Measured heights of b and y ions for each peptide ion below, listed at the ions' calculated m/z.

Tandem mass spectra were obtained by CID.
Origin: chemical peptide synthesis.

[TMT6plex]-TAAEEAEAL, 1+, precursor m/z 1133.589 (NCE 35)
331.218, 1 <b1>;
402.255, 5 <b2>;
473.292, 8 <b3>;
602.335, 21 <b4>;
731.377, 44 <b5>;
732.341, 1 <y7>;
802.414, 39 <b6>;
803.378, 2 <y8>;
931.457, 98 <b7>;
1002.494, 100 <b8>

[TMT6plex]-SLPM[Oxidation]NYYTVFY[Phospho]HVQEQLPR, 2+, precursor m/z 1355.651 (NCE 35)
385.256, 2 <y3>;
430.286, 10 <b2>;
513.314, 10 <y4>;
625.290, 2 <y9(2+)>;
642.357, 6 <y5>;
674.374, 2 <b4>;
770.416, 12 <y6>;
788.417, 2 <b5>;
869.484, 9 <y7>;
951.481, 7 <b6>;
961.945, 2 <y14(2+)>;
970.946, 1 <b13(2+)>;
1006.543, 20 <y8>;
1018.967, 1 <y15(2+)>;
1092.485, 11 <y16(2+)>;
1099.497, 7 <b15(2+)>;
1114.544, 14 <b7>;
1141.011, 17 <y17(2+)>;
1163.526, 4 <b16(2+)>;
1197.553, 11 <y18(2+)>;
1215.592, 8 <b8>;
1220.068, 8 <b17(2+)>;
1249.573, 13 <y9>;
1268.595, 1 <b18(2+)>;
1314.660, 100 <b9>;
1396.641, 20 <y10>;
1461.729, 7 <b10>;
1495.709, 9 <y11>;
1596.757, 12 <y12>;
1704.758, 5 <b11>;
1759.820, 11 <y13>;
1841.817, 3 <b12>;
1922.884, 7 <y14>;
1940.885, 4 <b13>

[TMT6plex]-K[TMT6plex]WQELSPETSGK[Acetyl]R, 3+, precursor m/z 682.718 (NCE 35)
294.218, 6 <b1(2+)>;
345.224, 1 <y2>;
387.257, 5 <b2(2+)>;
402.246, 2 <y3>;
408.714, 3 <y7(2+)>;
451.287, 25 <b3(2+)>;
452.230, 1 <y8(2+)>;
489.278, 7 <y4>;
515.808, 57 <b4(2+)>;
572.350, 62 <b5(2+)>;
573.293, 11 <y10(2+)>;
587.428, 5 <b1>;
590.326, 22 <y5>;
615.866, 100 <b6(2+)>;
637.323, 2 <y11(2+)>;
664.392, 10 <b7(2+)>;
719.368, 7 <y6>;
728.914, 34 <b8(2+)>;
730.362, 15 <y12(2+)>;
773.507, 4 <b2>;
779.438, 12 <b9(2+)>;
816.421, 66 <y7>;
822.953, 5 <b10(2+)>;
851.464, 7 <b11(2+)>;
901.566, 3 <b3>;
903.453, 30 <y8>;
936.517, 22 <b12(2+)>;
1016.537, 20 <y9>;
1030.609, 5 <b4>;
1143.693, 4 <b5>;
1145.580, 10 <y10>;
1230.725, 8 <b6>;
1273.638, 2 <y11>;
1459.718, 2 <y12>

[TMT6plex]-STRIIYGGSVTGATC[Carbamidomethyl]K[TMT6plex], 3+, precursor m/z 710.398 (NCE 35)
268.657, 4 <y2(2+)>;
287.679, 7 <b3(2+)>;
317.202, 1 <b1>;
319.181, 7 <y3(2+)>;
344.221, 3 <b4(2+)>;
376.276, 45 <y1>;
383.210, 1 <y5(2+)>;
400.763, 14 <b5(2+)>;
418.250, 3 <b2>;
433.734, 8 <y6(2+)>;
482.295, 12 <b6(2+)>;
510.806, 3 <b7(2+)>;
536.306, 55 <y2>;
539.316, 8 <b8(2+)>;
555.295, 3 <y9(2+)>;
574.351, 19 <b3>;
582.832, 69 <b9(2+)>;
583.805, 8 <y10(2+)>;
632.367, 66 <b10(2+)>;
637.354, 92 <y3>;
665.337, 9 <y11(2+)>;
682.890, 100 <b11(2+)>;
687.435, 15 <b4>;
721.879, 4 <y12(2+)>;
746.920, 89 <b13(2+)>;
765.413, 86 <y5>;
778.421, 3 <y13(2+)>;
797.444, 38 <b14(2+)>;
800.519, 28 <b5>;
856.472, 9 <y14(2+)>;
866.460, 77 <y6>;
877.459, 31 <b15(2+)>;
906.996, 8 <y15(2+)>;
963.582, 8 <b6>;
965.529, 18 <y7>;
1020.604, 5 <b7>;
1052.561, 3 <y8>;
1077.625, 4 <b8>;
1109.582, 4 <y9>;
1164.657, 14 <b9>;
1166.604, 8 <y10>;
1263.726, 16 <b10>;
1329.667, 3 <y11>;
1364.774, 4 <b11>;
1421.795, 3 <b12>;
1442.751, 1 <y12>;
1492.832, 3 <b13>;
1593.880, 1 <b14>

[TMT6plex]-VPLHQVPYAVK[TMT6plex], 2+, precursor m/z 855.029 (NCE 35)
329.239, 19 <b1>;
376.276, 14 <y1>;
426.291, 1 <b2>;
475.344, 7 <y2>;
539.375, 7 <b3>;
546.381, 7 <y3>;
585.845, 9 <y8(2+)>;
617.861, 1 <b9(2+)>;
676.434, 10 <b4>;
690.914, 37 <y10(2+)>;
709.445, 3 <y4>;
804.493, 23 <b5>;
806.497, 100 <y5>;
903.561, 28 <b6>;
905.566, 22 <y6>;
1033.624, 13 <y7>;
1163.677, 2 <b8>;
1170.683, 10 <y8>;
1234.715, 3 <b9>;
1283.767, 2 <y9>;
1333.783, 7 <b10>;
1380.820, 42 <y10>

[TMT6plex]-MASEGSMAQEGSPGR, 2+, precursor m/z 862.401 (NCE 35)
329.193, 18 <y3>;
361.211, 38 <b1>;
416.225, 5 <y4>;
432.248, 35 <b2>;
473.247, 72 <y5>;
519.280, 27 <b3>;
602.289, 18 <y6>;
603.264, 2 <y12(2+)>;
648.322, 64 <b4>;
705.344, 16 <b5>;
730.348, 18 <y7>;
792.376, 30 <b6>;
801.385, 28 <y8>;
923.416, 29 <b7>;
932.425, 18 <y9>;
994.453, 37 <b8>;
1019.457, 14 <y10>;
1076.479, 100 <y11>;
1122.512, 36 <b9>;
1205.521, 27 <y12>;
1251.555, 80 <b10>;
1292.554, 57 <y13>;
1308.576, 17 <b11>;
1363.591, 72 <y14>;
1395.608, 53 <b12>;
1492.661, 1 <b13>;
1549.682, 16 <b14>

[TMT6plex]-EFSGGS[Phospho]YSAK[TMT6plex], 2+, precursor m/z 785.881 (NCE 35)
359.213, 34 <b1>;
376.276, 41 <y1>;
447.313, 21 <y2>;
489.728, 2 <y7(2+)>;
506.281, 26 <b2>;
533.244, 1 <y8(2+)>;
534.345, 28 <y3>;
593.313, 22 <b3>;
606.779, 2 <y9(2+)>;
650.335, 12 <b4>;
697.408, 100 <y4>;
707.356, 21 <b5>;
864.407, 5 <y5>;
874.355, 2 <b6>;
921.428, 3 <y6>;
978.450, 10 <y7>;
1065.482, 14 <y8>;
1124.450, 3 <b8>;
1195.487, 11 <b9>;
1212.550, 13 <y9>